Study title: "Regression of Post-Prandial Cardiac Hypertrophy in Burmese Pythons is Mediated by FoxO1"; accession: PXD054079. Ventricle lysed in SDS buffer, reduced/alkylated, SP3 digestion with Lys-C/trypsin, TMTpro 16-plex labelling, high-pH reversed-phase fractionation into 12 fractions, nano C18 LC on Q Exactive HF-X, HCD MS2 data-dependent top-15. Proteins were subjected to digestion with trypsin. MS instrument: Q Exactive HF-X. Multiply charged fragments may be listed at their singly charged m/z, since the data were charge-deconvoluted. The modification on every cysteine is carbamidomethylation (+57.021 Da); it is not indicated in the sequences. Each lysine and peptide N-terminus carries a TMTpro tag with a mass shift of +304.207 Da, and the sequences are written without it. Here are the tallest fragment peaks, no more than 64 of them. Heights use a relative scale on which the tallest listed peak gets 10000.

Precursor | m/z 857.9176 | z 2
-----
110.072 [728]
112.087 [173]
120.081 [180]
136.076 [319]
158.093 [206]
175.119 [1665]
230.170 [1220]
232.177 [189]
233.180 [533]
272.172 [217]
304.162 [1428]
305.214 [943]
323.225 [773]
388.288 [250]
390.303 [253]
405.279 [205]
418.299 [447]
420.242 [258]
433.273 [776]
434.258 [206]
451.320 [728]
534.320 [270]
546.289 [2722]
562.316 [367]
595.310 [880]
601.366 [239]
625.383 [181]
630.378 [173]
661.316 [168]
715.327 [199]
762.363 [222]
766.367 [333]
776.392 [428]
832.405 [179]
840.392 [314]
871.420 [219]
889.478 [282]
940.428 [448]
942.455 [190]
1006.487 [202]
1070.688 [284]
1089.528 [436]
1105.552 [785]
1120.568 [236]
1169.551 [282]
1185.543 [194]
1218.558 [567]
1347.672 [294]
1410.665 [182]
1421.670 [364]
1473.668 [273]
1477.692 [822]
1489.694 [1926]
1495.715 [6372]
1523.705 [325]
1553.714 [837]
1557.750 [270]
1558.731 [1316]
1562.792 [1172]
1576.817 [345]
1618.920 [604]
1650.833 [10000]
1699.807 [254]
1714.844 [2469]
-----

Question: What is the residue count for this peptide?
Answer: It contains 11 residues.

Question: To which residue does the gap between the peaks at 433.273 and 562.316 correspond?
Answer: gap=129.043; residue=glutamate (E); residue mass=129.043

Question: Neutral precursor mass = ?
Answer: Computed: 1713.821 Da. Method: (m/z − 1.00728) × 2.

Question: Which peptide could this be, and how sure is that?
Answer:
#1 QEM(ox)MITDLEER [probable, 95%]

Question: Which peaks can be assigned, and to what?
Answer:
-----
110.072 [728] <?>
112.087 [173] <Imm-R-NH3>
120.081 [180] <?>
136.076 [319] <?>
158.093 [206] <y1-NH3>
175.119 [1665] <y1>
230.170 [1220] <?>
232.177 [189] <?>
233.180 [533] <?>
272.172 [217] <?>
304.162 [1428] <y2>
305.214 [943] <tag ion>
323.225 [773] <?>
388.288 [250] <?>
390.303 [253] <?>
405.279 [205] <a1>
418.299 [447] <?>
420.242 [258] <?>
433.273 [776] <b1>
434.258 [206] <?>
451.320 [728] <?>
534.320 [270] <a2>
546.289 [2722] <y4>
562.316 [367] <b2>
595.310 [880] <?>
601.366 [239] <?>
625.383 [181] <?>
630.378 [173] <?>
661.316 [168] <y5>
715.327 [199] <?>
762.363 [222] <y6>
766.367 [333] <?>
776.392 [428] <b4-CH4SO>
832.405 [179] <?>
840.392 [314] <b4>
871.420 [219] <?>
889.478 [282] <b5-CH4SO>
940.428 [448] <?>
942.455 [190] <?>
1006.487 [202] <y8>
1070.688 [284] <?>
1089.528 [436] <y9-CH4SO>
1105.552 [785] <b7-CH4SO>
1120.568 [236] <?>
1169.551 [282] <b7>
1185.543 [194] <?>
1218.558 [567] <?>
1347.672 [294] <b9-CH4SO>
1410.665 [182] <?>
1421.670 [364] <?>
1473.668 [273] <?>
1477.692 [822] <?>
1489.694 [1926] <?>
1495.715 [6372] <?>
1523.705 [325] <b10-NH3>
1553.714 [837] <?>
1557.750 [270] <?>
1558.731 [1316] <?>
1562.792 [1172] <?>
1576.817 [345] <?>
1618.920 [604] <?>
1650.833 [10000] <?>
1699.807 [254] <?>
1714.844 [2469] <?>
-----

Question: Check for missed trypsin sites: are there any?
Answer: None were missed.

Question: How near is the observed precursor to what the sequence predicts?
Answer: theoretical_mz=857.9192; error=-1.8 ppm.